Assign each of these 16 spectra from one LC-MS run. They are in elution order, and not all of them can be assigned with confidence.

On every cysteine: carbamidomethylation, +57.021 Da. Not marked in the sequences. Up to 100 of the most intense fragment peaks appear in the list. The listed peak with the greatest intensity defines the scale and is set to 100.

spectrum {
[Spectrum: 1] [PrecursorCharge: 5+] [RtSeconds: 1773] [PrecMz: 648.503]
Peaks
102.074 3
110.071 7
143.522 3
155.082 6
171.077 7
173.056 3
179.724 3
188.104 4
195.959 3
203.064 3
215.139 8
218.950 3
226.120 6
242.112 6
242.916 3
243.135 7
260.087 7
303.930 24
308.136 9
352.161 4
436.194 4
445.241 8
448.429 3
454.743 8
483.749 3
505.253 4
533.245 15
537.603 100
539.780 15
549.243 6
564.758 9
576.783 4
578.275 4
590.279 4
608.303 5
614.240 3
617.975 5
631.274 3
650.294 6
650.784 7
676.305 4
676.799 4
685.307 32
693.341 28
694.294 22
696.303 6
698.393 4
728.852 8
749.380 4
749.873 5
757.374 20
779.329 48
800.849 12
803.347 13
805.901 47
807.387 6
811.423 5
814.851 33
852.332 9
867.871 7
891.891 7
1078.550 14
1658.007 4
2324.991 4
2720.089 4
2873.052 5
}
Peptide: DGSP(ox)GGKGDRGENGSP(ox)GAPGAP(ox)GHP(ox)GPP(ox)GPVGPSGK - less likely, 30%
What each peak is: 537.603 is y18 3+, 779.329 is b17 2+, 805.901 is y18 2+, 814.851 is b18 2+, 693.341 is y15 2+, 694.294 is b15 2+, 757.374 is y17 2+, 533.245 is int(PGAP(ox)GH), 539.780 is y12 2+, 1078.550 is y12, 308.136 is b7 2+, 445.241 is y5, 454.743 is y10 2+, 728.852 is y16 2+, 650.784 is b14 2+, 110.071 is H immonium, 891.891 is b20 2+, 260.087 is b3, 171.077 is int(P(ox)G), 155.082 is int(PG), 242.112 is int(P(ox)GA), 226.120 is int(GAP), 811.423 is y9, 617.975 is y21 3+, 608.303 is y13 2+, 505.253 is y17 3+, 698.393 is y8, 173.056 is b2

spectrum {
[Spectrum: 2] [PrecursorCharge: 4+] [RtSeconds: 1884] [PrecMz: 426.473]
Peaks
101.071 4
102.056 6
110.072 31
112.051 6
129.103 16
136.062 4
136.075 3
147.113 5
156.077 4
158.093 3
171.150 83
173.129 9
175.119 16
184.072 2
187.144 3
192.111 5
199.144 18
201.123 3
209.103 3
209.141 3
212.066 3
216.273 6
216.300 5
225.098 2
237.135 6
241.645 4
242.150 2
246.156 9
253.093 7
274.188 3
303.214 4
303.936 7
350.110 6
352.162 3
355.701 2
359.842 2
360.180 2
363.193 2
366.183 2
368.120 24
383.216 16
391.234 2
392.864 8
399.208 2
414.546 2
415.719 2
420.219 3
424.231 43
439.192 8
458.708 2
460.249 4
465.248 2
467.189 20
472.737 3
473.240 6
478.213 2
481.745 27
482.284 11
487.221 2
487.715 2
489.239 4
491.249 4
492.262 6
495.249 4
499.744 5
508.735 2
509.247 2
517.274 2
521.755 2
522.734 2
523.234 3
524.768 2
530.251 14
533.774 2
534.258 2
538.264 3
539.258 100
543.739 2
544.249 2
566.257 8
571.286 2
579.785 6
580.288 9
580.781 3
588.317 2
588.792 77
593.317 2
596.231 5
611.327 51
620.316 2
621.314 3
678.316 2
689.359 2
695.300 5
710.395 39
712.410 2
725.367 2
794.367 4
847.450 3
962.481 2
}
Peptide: Q(deam)KIM(ox)TICTIDVHAR - less likely, 25%; QKIM(ox)TICTIDVHAR as its M+1 isotope - less likely, 15%
What each peak is (best match): 710.395 is y6, 110.072 is H immonium, 383.216 is y3, 175.119 is y1, 482.284 is y4, 580.288 is y5-NH3, 246.156 is y2, 102.056 is a1, 192.111 is y3 2+, 241.645 is y4 2+, 158.093 is y1-NH3, 533.774 is y9-H2O 2+, 355.701 is y6 2+

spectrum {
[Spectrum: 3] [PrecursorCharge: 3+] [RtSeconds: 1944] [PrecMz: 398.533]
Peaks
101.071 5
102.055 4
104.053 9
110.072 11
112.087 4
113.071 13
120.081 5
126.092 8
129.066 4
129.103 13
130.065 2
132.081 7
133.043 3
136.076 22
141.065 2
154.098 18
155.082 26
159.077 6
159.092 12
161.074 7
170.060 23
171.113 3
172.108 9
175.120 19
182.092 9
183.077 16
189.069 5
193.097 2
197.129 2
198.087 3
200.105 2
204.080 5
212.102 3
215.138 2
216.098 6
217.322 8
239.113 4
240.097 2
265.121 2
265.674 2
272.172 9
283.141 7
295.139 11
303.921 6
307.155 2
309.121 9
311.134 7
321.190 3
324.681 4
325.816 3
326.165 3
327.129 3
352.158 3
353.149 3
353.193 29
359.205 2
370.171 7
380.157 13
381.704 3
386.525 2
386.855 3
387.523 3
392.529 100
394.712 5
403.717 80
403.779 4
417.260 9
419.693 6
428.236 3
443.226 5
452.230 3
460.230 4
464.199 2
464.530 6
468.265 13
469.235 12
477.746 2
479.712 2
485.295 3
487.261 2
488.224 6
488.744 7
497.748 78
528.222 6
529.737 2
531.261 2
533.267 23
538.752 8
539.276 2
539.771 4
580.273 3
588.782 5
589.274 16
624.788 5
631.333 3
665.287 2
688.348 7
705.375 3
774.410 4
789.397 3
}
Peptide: QAGMTGYGRPR - almost certain, 99%
PTMs: none | Source protein: Transgelin (Tagln, P37804) | Residues: 187-197
What each peak is: 392.529 is prec-H2O 3+, 403.717 is y7 2+, 497.748 is y9 2+, 353.193 is y6 2+, 533.267 is y10 2+, 136.076 is Y immonium, 175.120 is y1, 183.077 is b2-NH3, 468.265 is y4-NH3, 469.235 is y8 2+, 172.108 is a2, 182.092 is b2-H2O, 104.053 is M immonium, 272.172 is y2, 488.744 is y9-H2O 2+, 161.074 is int(GM-CO), 688.348 is y6-NH3, 159.077 is int(TG), 528.222 is b6-H2O, 394.712 is y7-H2O 2+, 101.071 is a1, 189.069 is int(GM), 460.230 is y8-H2O 2+, 239.113 is b3-H2O, 129.066 is int(AG), 112.087 is R-NH3 immonium, 324.681 is y5 2+, 705.375 is y6, 789.397 is y7-NH3, 631.333 is y5-NH3, 485.295 is y4, 200.105 is b2, 141.065 is int(TG-H2O), 240.097 is b3-NH3

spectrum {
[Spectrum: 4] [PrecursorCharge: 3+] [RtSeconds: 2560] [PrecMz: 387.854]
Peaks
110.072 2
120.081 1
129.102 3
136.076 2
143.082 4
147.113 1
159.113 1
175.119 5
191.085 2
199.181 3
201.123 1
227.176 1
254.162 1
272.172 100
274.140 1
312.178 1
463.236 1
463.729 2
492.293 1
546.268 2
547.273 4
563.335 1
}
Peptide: SMQN(deam)HAAVFR - about even, 55%; SMQ(deam)NHAAVFR - less likely, 10%
What each peak is (best match): 175.119 is y1, 110.072 is H immonium, 463.729 is y8-NH3 2+, 191.085 is a2, 120.081 is F immonium, 492.293 is y4, 563.335 is y5

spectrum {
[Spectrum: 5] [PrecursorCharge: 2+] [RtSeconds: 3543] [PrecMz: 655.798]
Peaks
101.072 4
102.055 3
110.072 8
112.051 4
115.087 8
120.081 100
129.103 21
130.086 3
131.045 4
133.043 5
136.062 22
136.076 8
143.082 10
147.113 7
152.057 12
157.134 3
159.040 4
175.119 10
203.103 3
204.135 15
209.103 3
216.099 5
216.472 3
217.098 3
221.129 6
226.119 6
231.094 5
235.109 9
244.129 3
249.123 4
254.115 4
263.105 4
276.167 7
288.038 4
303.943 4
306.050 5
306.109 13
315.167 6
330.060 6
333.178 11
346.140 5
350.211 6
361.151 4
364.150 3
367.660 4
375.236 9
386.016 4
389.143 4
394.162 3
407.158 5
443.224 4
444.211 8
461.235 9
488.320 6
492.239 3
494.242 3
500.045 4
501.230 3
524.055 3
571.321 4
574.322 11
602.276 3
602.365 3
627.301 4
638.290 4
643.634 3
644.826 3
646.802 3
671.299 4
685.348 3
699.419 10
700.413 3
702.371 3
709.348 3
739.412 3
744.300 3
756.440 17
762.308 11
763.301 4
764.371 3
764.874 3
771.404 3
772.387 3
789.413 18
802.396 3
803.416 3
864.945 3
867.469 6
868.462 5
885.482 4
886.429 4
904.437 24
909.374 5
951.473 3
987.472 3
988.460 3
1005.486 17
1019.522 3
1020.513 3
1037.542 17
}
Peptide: (carb)-DFTDSQLQEGK - highly likely, 85%
PTMs: carbamylation on the N-terminus | Source protein: Transgelin (Tagln, P37804) | Residues: 162-172
What each peak is: 120.081 is F immonium, 904.437 is y8, 129.103 is y1-H2O, 789.413 is y7, 1005.486 is y9, 204.135 is y2, 306.109 is b2, 333.178 is y3, 574.322 is y5, 461.235 is y4, 444.211 is y4-NH3, 147.113 is y1, 315.167 is y3-H2O, 221.129 is int(FT-CO), 346.140 is int(FTD-H2O), 216.099 is int(SQ), 407.158 is b3, 101.072 is Q immonium, 389.143 is b3-H2O, 886.429 is y8-H2O, 249.123 is int(FT), 443.224 is y4-H2O, 159.040 is b1, 131.045 is a1, 364.150 is int(FTD), 987.472 is y9-H2O, 772.387 is y7-NH3, 685.348 is y6-NH3, 102.055 is E immonium, 988.460 is y9-NH3, 130.086 is y1-NH3, 771.404 is y7-H2O, 494.242 is y9-H2O 2+

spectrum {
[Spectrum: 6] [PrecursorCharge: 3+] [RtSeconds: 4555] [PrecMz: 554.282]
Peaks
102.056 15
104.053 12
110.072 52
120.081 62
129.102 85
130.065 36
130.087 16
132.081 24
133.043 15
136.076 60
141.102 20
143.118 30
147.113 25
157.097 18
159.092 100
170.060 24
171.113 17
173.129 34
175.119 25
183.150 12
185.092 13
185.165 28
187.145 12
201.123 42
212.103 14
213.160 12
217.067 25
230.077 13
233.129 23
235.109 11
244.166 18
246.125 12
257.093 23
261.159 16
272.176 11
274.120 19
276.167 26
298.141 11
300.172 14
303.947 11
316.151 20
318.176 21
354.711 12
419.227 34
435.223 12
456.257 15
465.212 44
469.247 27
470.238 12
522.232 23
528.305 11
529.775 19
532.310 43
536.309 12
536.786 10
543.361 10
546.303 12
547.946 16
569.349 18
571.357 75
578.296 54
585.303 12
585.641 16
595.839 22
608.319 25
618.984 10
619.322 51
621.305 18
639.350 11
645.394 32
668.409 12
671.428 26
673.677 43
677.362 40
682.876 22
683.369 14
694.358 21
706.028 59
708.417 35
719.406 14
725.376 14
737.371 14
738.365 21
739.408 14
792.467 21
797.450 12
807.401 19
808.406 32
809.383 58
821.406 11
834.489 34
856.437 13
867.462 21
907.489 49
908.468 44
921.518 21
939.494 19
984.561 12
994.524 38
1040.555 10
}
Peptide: WSTACAYLHPVLSR - highly likely, 90%
PTMs: only the fixed ones | Source protein: Choline dehydrogenase, mitochondrial (Chdh, Q8BJ64) | Residues: 240-253
What each peak is: 159.092 is W immonium, 571.357 is y5, 136.076 is Y immonium, 110.072 is H immonium, 708.417 is y6, 608.319 is y10 2+, 175.119 is y1, 694.358 is y12 2+, 274.120 is b2, 133.043 is C(cam) immonium, 984.561 is y8, 354.711 is y6 2+, 246.125 is a2, 528.305 is y9 2+

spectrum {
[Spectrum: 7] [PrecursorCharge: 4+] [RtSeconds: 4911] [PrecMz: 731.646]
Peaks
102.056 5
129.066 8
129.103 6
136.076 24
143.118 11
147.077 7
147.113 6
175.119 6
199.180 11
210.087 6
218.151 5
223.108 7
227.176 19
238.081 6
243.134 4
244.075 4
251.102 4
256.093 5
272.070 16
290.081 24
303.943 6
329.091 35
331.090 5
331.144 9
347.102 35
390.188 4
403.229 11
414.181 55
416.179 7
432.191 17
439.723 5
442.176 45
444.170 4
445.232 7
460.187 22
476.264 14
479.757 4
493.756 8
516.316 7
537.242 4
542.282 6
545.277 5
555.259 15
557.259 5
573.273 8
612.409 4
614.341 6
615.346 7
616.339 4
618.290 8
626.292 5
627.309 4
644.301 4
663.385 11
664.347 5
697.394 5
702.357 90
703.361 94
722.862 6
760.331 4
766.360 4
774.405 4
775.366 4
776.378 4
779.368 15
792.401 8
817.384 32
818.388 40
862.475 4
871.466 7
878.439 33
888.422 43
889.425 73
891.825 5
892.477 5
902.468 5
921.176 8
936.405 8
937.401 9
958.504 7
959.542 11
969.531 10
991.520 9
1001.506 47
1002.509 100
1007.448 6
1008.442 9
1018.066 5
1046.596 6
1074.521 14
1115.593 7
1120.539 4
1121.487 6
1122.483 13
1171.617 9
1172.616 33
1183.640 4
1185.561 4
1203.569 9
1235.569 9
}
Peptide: YSSNVR(me)APPPVAYNPIHSPSYPLAAIK - less likely, 35%
What each peak is: 703.361 is b6-H2O, 136.076 is Y immonium, 959.542 is y9, 969.531 is y18 2+, 792.401 is b7, 493.756 is b9 2+, 223.108 is a2, 445.232 is b8 2+, 871.466 is y16 2+, 147.113 is y1, 614.341 is y17 3+, 1046.596 is y10, 129.103 is y1-H2O, 542.282 is b10 2+, 891.825 is y25 3+, 1018.066 is y19 2+, 697.394 is y13 2+, 1183.640 is y11, 612.409 is y6, 862.475 is y16-H2O 2+, 251.102 is b2, 775.366 is b7-NH3

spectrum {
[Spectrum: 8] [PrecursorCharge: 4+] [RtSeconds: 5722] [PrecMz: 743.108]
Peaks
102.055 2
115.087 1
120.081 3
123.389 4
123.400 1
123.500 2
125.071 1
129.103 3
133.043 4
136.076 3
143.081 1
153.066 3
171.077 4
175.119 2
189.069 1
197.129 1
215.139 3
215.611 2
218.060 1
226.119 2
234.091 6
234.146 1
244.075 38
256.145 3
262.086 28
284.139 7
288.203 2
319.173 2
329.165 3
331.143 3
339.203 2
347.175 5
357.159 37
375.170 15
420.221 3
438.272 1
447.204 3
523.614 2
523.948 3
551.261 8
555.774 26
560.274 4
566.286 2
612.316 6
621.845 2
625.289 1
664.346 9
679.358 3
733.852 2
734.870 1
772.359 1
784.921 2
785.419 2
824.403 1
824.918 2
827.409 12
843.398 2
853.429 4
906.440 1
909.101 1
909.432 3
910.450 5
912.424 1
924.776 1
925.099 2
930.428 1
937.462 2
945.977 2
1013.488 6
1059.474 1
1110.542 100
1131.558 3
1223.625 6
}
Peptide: ELEDRFASEANGYQDNIARLEEEIR as its M+2 isotope - highly likely, 85%
PTMs: none | Source protein: Desmin (Des, P31001) | Residues: 350-374
What each peak is: 910.450 is y15 2+, 853.429 is y14 2+, 329.165 is y5-H2O 2+, 136.076 is Y immonium, 909.432 is y23 3+ isotope, 120.081 is F immonium, 679.358 is y11 2+, 215.139 is a2, 824.918 is y13 2+, 843.398 is b7-H2O, 621.845 is y10 2+, 175.119 is y1, 288.203 is y2, 937.462 is y16-NH3 2+, 945.977 is y16 2+, 102.055 is a1, 734.870 is y12-NH3 2+, 1059.474 is b9-H2O, 909.101 is y23 3+, 930.428 is b8-H2O, 772.359 is b6-H2O, 625.289 is b5-H2O

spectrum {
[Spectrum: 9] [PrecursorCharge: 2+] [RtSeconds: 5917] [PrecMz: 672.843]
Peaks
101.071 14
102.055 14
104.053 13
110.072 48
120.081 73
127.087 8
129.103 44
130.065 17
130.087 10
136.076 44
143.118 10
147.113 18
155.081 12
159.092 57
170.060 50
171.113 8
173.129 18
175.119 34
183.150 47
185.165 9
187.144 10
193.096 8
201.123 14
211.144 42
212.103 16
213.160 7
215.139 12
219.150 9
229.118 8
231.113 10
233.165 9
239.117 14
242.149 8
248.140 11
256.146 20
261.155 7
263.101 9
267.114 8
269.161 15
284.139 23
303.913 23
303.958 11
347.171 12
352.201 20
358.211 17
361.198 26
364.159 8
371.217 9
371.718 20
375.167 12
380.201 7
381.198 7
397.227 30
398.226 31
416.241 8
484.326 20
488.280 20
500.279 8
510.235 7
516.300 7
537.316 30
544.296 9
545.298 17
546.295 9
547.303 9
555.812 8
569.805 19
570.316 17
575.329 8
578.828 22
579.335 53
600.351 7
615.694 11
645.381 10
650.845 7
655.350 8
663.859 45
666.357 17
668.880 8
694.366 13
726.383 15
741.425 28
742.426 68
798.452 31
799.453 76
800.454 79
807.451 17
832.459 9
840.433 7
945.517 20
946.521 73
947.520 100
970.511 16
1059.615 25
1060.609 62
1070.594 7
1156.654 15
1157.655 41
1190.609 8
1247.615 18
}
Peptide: PGGYYLFLQMR - highly likely, 90%
PTMs: none | Source protein: Guanylate-binding protein 2 (Gbp2, Q9Z0E6) | Residues: 428-438
What each peak is: 120.081 is F immonium, 136.076 is Y immonium, 175.119 is y1, 1247.615 is y10, 807.451 is y6, 970.511 is y7, 212.103 is b3, 101.071 is Q immonium, 104.053 is M immonium, 694.366 is y5, 155.081 is b2, 347.171 is a4, 375.167 is b4, 547.303 is y4, 1190.609 is y9, 127.087 is a2

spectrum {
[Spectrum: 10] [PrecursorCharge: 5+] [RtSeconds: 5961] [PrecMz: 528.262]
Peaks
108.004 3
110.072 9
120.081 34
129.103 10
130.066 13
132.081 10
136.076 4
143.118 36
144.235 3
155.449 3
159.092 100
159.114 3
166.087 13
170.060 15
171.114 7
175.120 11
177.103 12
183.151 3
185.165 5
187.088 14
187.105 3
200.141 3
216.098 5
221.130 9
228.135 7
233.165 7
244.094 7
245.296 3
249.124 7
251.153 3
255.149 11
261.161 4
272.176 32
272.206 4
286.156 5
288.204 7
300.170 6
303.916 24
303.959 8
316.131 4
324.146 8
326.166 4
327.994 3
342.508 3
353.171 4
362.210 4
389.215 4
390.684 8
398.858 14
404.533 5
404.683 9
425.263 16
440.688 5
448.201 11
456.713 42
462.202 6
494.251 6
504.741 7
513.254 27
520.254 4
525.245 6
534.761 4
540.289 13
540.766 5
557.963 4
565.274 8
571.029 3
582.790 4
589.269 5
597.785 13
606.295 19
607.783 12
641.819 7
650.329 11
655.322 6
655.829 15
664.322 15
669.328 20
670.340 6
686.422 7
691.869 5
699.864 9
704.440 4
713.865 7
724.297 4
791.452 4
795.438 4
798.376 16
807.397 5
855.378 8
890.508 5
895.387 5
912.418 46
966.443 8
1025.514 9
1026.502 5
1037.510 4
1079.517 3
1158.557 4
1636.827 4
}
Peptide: GIWHN(deam)DNKTFLVWINEEDHLR - more likely than not, 75%; GIWHNDN(deam)KTFLVWINEEDHLR - less likely, 20%
Source protein: Creatine kinase B-type (Ckb, Q04447) | Residues: 216-236
What each peak is (best match): 159.092 is W immonium, 912.418 is y7, 456.713 is y7 2+, 143.118 is a2, 120.081 is F immonium, 272.176 is int(IW-CO), 513.254 is y8 2+, 669.328 is y5, 606.295 is y9 2+, 798.376 is y6, 425.263 is y3, 664.322 is b11 2+, 655.829 is y10 2+, 597.785 is y9-NH3 2+, 540.289 is y4, 607.783 is b10 2+, 175.120 is y1, 448.201 is y7-NH3 2+, 1025.514 is y8, 221.130 is int(TF-CO), 110.072 is H immonium, 966.443 is b8, 390.684 is y6-H2O 2+, 324.146 is int(WH), 171.114 is b2, 288.204 is y2, 504.741 is y8-NH3 2+, 249.124 is int(TF), 233.165 is int(FL-CO), 244.094 is int(NE), 713.865 is b12 2+, 228.135 is int(IN), 300.170 is int(IW), 525.245 is b9-H2O 2+, 655.322 is b11-H2O 2+, 494.251 is b4, 286.156 is int(VW), 404.533 is y9 3+, 216.098 is int(NE-CO), 895.387 is y7-NH3, 261.161 is int(FL), 724.297 is b6, 326.166 is y5-H2O 2+, 362.210 is int(TFL), 557.963 is y13 3+, 251.153 is int(HL), 200.141 is int(IN-CO), 342.508 is y8 3+

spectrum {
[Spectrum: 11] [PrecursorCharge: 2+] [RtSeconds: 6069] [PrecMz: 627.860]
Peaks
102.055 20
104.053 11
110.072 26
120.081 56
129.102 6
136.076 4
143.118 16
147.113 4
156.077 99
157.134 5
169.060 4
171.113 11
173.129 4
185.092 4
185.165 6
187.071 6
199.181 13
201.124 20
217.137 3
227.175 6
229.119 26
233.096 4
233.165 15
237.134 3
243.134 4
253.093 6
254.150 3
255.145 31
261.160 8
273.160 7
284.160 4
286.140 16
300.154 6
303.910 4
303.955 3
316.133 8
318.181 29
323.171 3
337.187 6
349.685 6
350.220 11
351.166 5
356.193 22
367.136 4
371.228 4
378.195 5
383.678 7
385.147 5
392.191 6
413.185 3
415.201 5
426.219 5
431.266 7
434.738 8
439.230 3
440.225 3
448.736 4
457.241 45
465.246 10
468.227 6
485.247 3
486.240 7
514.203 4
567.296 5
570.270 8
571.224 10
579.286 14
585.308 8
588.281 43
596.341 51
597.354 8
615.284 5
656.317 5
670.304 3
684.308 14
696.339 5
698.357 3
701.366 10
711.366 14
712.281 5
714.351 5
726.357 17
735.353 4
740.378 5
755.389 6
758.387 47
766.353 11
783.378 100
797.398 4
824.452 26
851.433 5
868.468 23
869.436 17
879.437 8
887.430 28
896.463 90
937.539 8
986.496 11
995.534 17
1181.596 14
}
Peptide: GLFIIDPN(-nh3)GVVK - about even, 60%
What each peak is: 120.081 is F immonium, 596.341 is y6, 318.181 is b3, 824.452 is y8, 143.118 is a2, 711.366 is y7, 171.113 is b2, 937.539 is y9, 431.266 is b4, 129.102 is y1-H2O, 147.113 is y1

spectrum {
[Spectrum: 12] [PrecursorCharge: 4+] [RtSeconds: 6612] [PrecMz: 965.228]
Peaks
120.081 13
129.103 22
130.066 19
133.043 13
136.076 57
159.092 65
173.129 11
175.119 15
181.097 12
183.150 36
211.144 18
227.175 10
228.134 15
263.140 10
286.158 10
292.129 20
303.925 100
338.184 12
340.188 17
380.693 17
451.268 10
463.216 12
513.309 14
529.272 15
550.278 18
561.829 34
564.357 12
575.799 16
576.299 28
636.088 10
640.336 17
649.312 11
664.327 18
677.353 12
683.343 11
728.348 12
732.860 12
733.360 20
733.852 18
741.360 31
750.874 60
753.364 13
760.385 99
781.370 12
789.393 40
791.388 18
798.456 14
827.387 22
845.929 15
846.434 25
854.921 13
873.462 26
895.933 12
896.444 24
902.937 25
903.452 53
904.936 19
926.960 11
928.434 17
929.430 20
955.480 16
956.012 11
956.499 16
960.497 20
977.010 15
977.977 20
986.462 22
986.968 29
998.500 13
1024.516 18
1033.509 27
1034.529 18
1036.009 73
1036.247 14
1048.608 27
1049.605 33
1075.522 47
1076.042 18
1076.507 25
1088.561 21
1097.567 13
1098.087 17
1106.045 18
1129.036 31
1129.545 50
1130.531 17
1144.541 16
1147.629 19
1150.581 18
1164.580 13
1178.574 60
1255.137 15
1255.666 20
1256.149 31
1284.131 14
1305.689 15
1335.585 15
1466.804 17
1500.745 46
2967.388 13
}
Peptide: YKGQYRPSDLLCPETYVWVPIEQCLPSLDNSK as its M+2 isotope - highly likely, 90%
PTMs: only the fixed ones | Source protein: Arginyl-tRNA--protein transferase 1 (Ate1, Q9Z2A5) | Residues: 416-447
What each peak is: 760.385 is y7, 1036.009 is b17 2+, 159.092 is W immonium, 1178.574 is b19 2+, 750.874 is y13 2+, 136.076 is Y immonium, 1129.545 is b18 2+ isotope, 1500.745 is y13, 1129.036 is b18 2+, 741.360 is b12 2+, 986.968 is b16 2+ isotope, 576.299 is y5, 1033.509 is y9, 873.462 is y8, 129.103 is y1-H2O, 986.462 is b16 2+, 733.360 is b12-NH3 2+ isotope, 904.936 is b15 2+, 1024.516 is y17 2+, 791.388 is y14-H2O 2+, 340.188 is int(PIE), 380.693 is y7 2+, 1130.531 is y19-H2O 2+, 1144.541 is y10-NH3, 133.043 is C(cam) immonium, 463.216 is y4, 732.860 is b12-NH3 2+, 781.370 is b13-NH3 2+, 895.933 is b15-H2O 2+

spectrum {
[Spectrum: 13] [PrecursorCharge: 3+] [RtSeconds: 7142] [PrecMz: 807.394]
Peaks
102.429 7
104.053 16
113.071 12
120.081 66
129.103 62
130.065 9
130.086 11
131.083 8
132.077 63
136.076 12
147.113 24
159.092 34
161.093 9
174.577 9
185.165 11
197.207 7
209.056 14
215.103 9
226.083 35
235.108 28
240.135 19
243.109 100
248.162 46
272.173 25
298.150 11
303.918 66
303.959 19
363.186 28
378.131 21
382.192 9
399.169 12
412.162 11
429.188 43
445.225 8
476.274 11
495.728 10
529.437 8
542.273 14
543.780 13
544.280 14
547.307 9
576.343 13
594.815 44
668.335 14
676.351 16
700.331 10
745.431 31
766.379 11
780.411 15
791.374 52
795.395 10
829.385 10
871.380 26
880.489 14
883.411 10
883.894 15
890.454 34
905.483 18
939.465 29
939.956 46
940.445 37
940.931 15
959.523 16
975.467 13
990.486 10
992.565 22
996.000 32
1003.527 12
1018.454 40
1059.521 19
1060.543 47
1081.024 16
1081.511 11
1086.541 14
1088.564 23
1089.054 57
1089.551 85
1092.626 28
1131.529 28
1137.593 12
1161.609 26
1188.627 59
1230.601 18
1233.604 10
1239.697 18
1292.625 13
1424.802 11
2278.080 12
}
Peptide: NQWIDN(deam)VEKMTGLVDEAIDTK - more likely than not, 65%; NQWIDNVEKMTGLVDEAIDTK as its M+1 isotope - less likely, 25%
Source protein: Vinculin (Vcl, Q64727) | Residues: 700-720
What each peak is (best match): 243.109 is b2, 1089.551 is y19 2+, 129.103 is y1-H2O, 791.374 is y7, 1060.543 is y10, 939.956 is y17 2+, 248.162 is y2, 429.188 is b3, 226.083 is b2-NH3, 159.092 is W immonium, 890.454 is y8, 363.186 is y3, 1161.609 is y11, 871.380 is b7, 147.113 is y1, 676.351 is y6, 1081.024 is y19-NH3 2+, 104.053 is M immonium, 542.273 is b4, 1292.625 is y12, 1003.527 is y9, 766.379 is y14-H2O 2+, 412.162 is b3-NH3, 130.086 is y1-NH3, 476.274 is y4, 700.331 is b12-H2O 2+, 547.307 is y5

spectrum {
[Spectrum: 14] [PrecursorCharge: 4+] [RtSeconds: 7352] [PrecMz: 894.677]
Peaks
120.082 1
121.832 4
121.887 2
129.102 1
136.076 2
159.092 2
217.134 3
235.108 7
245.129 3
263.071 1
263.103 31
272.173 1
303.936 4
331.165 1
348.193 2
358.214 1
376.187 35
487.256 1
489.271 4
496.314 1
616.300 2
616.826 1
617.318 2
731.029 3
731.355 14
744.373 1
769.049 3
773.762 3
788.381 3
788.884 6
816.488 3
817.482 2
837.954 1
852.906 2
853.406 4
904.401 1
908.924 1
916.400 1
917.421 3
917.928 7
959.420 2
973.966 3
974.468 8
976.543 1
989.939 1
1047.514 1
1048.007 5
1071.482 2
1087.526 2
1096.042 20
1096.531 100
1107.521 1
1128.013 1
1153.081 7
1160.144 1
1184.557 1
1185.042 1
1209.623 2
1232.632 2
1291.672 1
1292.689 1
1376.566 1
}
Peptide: TDKDYLGQWVLIYFGFTHCPDICPEELEK as its M+2 isotope - highly likely, 90%
PTMs: only the fixed ones | Source protein: Protein SCO1 homolog, mitochondrial (Sco1, Q5SUC9) | Residues: 134-162
What each peak is: 159.092 is W immonium, 1071.482 is y17 2+, 136.076 is Y immonium, 120.082 is F immonium, 989.939 is y16 2+, 1184.557 is y19 2+, 129.102 is y1-H2O, 916.400 is y15 2+, 1128.013 is y18 2+, 904.401 is y7, 744.373 is y6, 1107.521 is b9

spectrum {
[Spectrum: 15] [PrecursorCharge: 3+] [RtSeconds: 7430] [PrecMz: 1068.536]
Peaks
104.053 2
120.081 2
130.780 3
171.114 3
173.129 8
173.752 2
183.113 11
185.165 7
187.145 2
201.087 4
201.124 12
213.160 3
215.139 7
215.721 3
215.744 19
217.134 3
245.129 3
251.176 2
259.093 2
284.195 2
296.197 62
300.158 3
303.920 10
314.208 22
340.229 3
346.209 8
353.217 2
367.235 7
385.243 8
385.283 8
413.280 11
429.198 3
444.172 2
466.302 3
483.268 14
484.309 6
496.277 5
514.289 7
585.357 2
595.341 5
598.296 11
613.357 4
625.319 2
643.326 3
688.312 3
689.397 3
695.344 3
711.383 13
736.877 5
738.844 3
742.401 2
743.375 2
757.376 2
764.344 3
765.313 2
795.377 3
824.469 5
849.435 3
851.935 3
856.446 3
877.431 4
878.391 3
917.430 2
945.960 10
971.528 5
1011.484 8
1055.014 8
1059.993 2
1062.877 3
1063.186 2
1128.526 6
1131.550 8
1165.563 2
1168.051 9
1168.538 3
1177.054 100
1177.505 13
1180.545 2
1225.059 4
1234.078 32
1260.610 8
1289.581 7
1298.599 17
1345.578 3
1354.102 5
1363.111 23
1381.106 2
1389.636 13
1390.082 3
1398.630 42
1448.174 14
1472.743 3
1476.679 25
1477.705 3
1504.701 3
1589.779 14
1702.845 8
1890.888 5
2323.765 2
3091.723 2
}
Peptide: no peptide assigned

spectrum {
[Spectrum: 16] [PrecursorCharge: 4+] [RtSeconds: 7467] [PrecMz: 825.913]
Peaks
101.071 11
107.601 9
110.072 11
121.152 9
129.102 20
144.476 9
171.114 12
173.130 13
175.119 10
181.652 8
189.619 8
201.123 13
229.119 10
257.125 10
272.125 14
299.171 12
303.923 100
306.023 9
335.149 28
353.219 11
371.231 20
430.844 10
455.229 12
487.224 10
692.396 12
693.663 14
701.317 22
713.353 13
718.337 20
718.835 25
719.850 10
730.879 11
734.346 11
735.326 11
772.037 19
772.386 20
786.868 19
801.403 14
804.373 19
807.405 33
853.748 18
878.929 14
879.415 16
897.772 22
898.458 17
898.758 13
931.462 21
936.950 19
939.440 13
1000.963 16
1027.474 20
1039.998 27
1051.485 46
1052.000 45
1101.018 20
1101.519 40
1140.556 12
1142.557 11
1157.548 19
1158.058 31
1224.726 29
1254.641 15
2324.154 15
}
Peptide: LGISLEEMLLVTEDALHPEPYSREEICR as its M+1 isotope - highly likely, 90%
PTMs: only the fixed ones | Source protein: N-acetylgalactosamine kinase (Galk2, Q68FH4) | Residues: 275-302
What each peak is: 1051.485 is y17 2+, 1101.519 is y18 2+ isotope, 1158.058 is y19 2+ isotope, 335.149 is y2, 718.835 is y11 2+ isotope, 701.317 is y17 3+, 718.337 is y11 2+, 1101.018 is y18 2+, 371.231 is b4, 786.868 is y12 2+, 1157.548 is y19 2+, 772.037 is y19 3+, 1000.963 is y16 2+, 878.929 is y14 2+, 939.440 is y23 3+, 171.114 is b2, 353.219 is b4-H2O, 734.346 is y18 3+, 110.072 is H immonium, 175.119 is y1

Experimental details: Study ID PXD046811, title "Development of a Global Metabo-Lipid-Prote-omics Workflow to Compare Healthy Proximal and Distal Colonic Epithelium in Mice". Biological source: Mus musculus. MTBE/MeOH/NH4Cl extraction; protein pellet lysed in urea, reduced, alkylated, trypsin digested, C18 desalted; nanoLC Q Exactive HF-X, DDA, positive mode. The sample: genotype: wild type; health: healthy. Proteolytic enzyme: trypsin. Fragmentation by HCD; spectra measured on Q Exactive HF-X.